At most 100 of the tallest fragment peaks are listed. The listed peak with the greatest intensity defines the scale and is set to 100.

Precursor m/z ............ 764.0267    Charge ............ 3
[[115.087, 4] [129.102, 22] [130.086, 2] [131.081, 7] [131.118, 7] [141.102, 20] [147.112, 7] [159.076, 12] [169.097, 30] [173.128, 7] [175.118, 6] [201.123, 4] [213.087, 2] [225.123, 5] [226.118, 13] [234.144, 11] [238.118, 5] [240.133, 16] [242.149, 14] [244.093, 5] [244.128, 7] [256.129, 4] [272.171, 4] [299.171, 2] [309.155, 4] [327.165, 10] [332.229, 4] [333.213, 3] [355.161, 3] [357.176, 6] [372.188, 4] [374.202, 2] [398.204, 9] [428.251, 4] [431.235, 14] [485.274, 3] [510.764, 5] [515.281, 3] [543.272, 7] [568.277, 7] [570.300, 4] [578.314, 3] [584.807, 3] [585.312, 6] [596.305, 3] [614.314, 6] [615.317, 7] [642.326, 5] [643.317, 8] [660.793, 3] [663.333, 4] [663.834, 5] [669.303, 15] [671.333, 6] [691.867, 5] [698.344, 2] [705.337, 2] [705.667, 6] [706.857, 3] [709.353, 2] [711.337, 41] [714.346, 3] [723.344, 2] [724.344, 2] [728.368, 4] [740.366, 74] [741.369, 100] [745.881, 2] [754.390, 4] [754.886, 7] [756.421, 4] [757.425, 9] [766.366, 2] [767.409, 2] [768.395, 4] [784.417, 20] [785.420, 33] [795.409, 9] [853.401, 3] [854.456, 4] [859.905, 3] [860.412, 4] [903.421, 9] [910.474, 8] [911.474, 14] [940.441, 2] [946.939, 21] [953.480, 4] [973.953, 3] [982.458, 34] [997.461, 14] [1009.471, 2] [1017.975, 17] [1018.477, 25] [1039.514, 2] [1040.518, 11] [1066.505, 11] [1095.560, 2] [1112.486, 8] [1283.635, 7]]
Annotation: 147.11 = y1 +K; 234.14 = y2 +S; 333.21 = y3 +V; 578.31 = y6 +GST; 709.35 = y7 +M; 853.40 = y9 +SG; 940.44 = y10 +S; 997.46 = y11 +G; 1112.49 = y12 +N(+0.98); 669.30 = y14 2+ +PQ; 859.91 = y17 2+ +RPQ; 903.42 = y18 2+ +S; 946.94 = y19 2+ +S; 982.46 = y20 2+ +A; 1017.98 = y21 2+ +A; 1066.51 = y22 2+ +P; 159.08 = b2 +AS; 256.13 = b3 +P; 327.17 = b4 +A; 398.20 = b5 +A; 728.37 = b8 +SSR; 953.48 = b10 +PQ; 129.10 = y1-H2O; 130.09 = y1-NH3; 660.79 = y14-NH3 2+; 973.95 = y20-NH3 2+; 1009.47 = y21-NH3 2+; 238.12 = b3-H2O; 309.16 = b4-H2O; 711.34 = b8-NH3; 131.08 = a2; 299.17 = a4; 240.13 = internal-PAA; 570.30 = internal-PAASSR; 860.41 = y17 2+ isotope; 1018.48 = y21 2+ isotope
First choice: ASPAASSRPQPQN(+0.98)GSSGMGSTVSK, firm
Formula: C91H152N30O37S | Monoisotopic mass: 2289.0655 Da | Matched intensity: 37% | Bonds covered: 17 of 23 | From protein: Replication protein A 70 kDa DNA-binding subunit (RPA1, P27694) | Protein positions: 134-157 | Organism: Homo sapiens | Observed mass: 2289.058 Da | Residues the ladder does not order: A1-S2, P9-Q10, P11-Q12, S16-G17, G19-T21

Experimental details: The sample comes from Homo sapiens. The sample: method: strong cation exchange fractionation; extract: strong cation exchange peptide fraction; fraction: SCX fraction 3. Precursor fragmentation: HCD.